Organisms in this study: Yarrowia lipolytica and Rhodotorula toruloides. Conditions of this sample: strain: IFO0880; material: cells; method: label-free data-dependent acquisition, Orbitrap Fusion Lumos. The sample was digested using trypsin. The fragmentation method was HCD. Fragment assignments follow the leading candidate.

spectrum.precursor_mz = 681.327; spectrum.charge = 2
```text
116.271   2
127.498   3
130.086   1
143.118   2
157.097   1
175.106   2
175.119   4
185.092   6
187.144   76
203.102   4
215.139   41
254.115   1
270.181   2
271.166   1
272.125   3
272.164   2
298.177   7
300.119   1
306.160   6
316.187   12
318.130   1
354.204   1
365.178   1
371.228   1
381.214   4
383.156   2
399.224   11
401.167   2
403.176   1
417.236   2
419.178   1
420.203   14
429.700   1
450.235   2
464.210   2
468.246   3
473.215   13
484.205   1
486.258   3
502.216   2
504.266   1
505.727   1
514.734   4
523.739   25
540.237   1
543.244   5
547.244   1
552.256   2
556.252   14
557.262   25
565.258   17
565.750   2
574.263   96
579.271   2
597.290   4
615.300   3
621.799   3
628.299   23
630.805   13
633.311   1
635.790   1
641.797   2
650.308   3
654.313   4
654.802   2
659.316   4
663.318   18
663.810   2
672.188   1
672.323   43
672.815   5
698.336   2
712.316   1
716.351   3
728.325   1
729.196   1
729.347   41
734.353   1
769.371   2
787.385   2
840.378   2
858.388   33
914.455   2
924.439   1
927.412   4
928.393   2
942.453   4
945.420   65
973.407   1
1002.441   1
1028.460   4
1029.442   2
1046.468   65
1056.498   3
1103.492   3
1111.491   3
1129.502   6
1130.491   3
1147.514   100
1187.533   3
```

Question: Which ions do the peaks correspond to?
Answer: 175.119 = y1 +R, 306.160 = y2 +M, 420.203 = y3 +N, 557.262 = y4 +H, 628.299 = y5 +A, 729.347 = y6 +T, 365.178 = y6 2+, 858.388 = y7 +E, 429.700 = y7 2+, 945.420 = y8 +S, 473.215 = y8 2+, 1046.468 = y9 +T, 523.739 = y9 2+, 1147.514 = y10 +T, 574.263 = y10 2+, 630.805 = y11 2+ +L, 215.139 = b2 +TL, 316.187 = b3 +T, 417.236 = b4 +T, 504.266 = b5 +S, 633.311 = b6 +E, 734.353 = b7 +T, 942.453 = b9 +AH, 1056.498 = b10 +N, 1187.533 = b11 +M, 403.176 = y3-NH3, 540.237 = y4-NH3, 712.316 = y6-NH3, 840.378 = y7-H2O, 927.412 = y8-H2O, 928.393 = y8-NH3, 464.210 = y8-H2O 2+, 1028.460 = y9-H2O, 1029.442 = y9-NH3, 514.734 = y9-H2O 2+, 1129.502 = y10-H2O, 1130.491 = y10-NH3, 565.258 = y10-H2O 2+, 565.750 = y10-NH3 2+, 621.799 = y11-H2O 2+, 298.177 = b3-H2O, 399.224 = b4-H2O, 486.258 = b5-H2O, 615.300 = b6-H2O, 716.351 = b7-H2O, 787.385 = b8-H2O, 924.439 = b9-H2O, 187.144 = a2, 914.455 = a9, 672.323 = parent-H2O 2+, 672.815 = parent-NH3 2+, 175.106 = int TT-CO, 185.092 = int TT-H2O, 203.102 = int TT, 300.119 = int TSE-H2O, 318.130 = int TSE, 419.178 = int TTSE

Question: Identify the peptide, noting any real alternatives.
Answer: TLTTSETAHNMR (99%)

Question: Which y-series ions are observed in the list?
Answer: y1, y2, y3, y4, y5, y6, y7, y8, y9, y10 and y11.

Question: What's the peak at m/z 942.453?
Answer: The peak at m/z 942.453 is assigned to b9, which represents the first 9 residues (TLTTSETAH), charge 1+.